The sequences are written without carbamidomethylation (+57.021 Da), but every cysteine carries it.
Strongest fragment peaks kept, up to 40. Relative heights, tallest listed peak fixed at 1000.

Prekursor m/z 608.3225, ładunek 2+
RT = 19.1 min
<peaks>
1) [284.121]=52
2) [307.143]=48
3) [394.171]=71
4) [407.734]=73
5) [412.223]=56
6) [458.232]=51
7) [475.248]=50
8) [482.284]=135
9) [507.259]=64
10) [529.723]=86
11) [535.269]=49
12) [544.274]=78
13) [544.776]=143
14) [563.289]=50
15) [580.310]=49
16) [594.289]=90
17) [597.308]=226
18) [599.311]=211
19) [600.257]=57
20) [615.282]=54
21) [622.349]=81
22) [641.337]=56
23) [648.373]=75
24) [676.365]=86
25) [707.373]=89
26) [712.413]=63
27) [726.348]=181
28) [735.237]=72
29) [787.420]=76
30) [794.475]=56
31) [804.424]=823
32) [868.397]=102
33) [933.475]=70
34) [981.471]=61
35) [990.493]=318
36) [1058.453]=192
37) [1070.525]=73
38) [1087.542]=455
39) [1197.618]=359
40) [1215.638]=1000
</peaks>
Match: KPGEPLSLSCK
Reliability: 99%
Close rivals: none
Modifications: only the fixed ones
Chemical formula: C52H90N14O17S
Calculated monoisotopic mass: 1214.6329 Da
Precursor error: -2.0 ppm
Matched intensity: 62%
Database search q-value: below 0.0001
Protein: Immunoglobulin heavy variable 4-5 (A0A674EIQ5)
Precursor neutral mass: 1214.630 Da
Matched peaks:
PGE internal 284.121
y2 307.143
y3 394.171
b4 412.223
y8-H2O 2+ 458.232
y4 507.259
b10 2+ 535.269
y10 2+ 544.274
y5 594.289
p-H2O 2+ 599.311
b6 622.349
y6 707.373
y7 804.424
y8 933.475
y9 990.493
y10-NH3 1070.525
y10 1087.542
p 1215.638

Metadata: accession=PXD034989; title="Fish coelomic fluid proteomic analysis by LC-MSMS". The protein sample was treated with trypsin for digestion. The mass spectrometer used for acquisition was timsTOF Pro.